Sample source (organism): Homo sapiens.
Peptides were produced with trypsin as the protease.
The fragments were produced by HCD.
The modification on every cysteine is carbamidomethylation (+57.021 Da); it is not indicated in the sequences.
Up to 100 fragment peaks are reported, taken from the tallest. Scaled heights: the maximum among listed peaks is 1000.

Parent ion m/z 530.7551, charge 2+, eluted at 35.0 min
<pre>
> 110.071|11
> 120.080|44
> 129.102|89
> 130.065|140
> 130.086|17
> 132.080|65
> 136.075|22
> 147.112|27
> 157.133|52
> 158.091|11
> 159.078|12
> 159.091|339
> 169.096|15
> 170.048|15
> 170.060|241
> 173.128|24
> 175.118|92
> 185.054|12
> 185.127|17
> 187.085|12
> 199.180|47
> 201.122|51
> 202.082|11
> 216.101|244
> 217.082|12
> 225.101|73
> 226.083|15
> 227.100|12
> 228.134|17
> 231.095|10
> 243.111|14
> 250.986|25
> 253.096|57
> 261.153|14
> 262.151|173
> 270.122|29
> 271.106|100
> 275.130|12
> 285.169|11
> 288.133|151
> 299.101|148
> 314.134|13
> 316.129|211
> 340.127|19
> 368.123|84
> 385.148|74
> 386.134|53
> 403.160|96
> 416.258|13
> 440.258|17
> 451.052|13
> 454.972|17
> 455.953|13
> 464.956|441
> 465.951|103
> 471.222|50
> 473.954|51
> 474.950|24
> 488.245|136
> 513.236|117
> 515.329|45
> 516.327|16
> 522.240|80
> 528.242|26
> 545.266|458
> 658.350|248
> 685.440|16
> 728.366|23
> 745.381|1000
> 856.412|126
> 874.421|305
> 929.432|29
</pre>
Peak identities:
y1-NH3 158.09
imm(W) 159.09
SL-CO internal 173.13
y1 175.12
SL internal 201.12
ES internal 217.08
PE internal 227.10
y2 262.15
a2 288.13
PES internal 314.13
b2 316.13
b3-H2O 385.15
b3 403.16
y4-NH3 471.22
y4 488.25
parent-NH3^2+ 522.24
y5-NH3 528.24
y5 545.27
y6 658.35
y7 745.38
y8-H2O 856.41
y8 874.42
Top hit: WESLGPESR
Certainty: very strong, 99%
Mods: none | Calculated monoisotopic mass: 1059.4985 Da | Backbone bonds with an ion: 7 of 8 | Protein match: Ankyrin repeat and SOCS box protein 1 (ASB1, Q9Y576) | Position in protein: 268-276